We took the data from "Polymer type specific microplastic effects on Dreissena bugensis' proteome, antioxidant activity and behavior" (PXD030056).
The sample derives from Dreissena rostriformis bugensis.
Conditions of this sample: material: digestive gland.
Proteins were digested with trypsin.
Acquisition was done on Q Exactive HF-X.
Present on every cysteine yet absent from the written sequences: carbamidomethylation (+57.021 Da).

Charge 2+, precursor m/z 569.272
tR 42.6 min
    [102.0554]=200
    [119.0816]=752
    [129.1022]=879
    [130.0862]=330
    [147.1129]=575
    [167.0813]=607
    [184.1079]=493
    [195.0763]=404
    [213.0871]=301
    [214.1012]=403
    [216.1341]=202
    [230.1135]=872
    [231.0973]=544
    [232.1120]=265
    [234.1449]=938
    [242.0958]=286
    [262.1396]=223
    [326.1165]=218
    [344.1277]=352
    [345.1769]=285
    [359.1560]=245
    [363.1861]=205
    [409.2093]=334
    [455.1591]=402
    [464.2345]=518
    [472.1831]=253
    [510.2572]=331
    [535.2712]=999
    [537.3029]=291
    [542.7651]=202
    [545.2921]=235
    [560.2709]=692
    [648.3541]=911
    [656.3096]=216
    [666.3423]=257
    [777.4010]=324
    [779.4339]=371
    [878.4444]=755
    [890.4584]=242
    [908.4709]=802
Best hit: QMTEIATESK
ID confidence: strong, 90%
Modified residues: none
Chemical formula: C46H80N12O19S
Share of listed intensity explained: 57%
Observed mass: 1136.529 Da
Residues the ladder does not order: Q1-M2
Peak identities: 535.2712 is y5 | 234.1449 is y2 | 648.3541 is y6 | 129.1022 is y1-H2O | 878.4444 is y8 | 560.2709 is prec-H2O^2+ | 147.1129 is y1 | 231.0973 is internal TE | 464.2345 is y4 | 344.1277 is b3-NH3 | 130.0862 is y1-NH3 | 777.4010 is y7 | 213.0871 is internal TE-H2O | 242.0958 is b2-H2O | 345.1769 is y3-H2O | 232.1120 is a2 | 472.1831 is b4-H2O | 656.3096 is b6-H2O | 363.1861 is y3 | 216.1341 is y2-H2O | 102.0554 is E immonium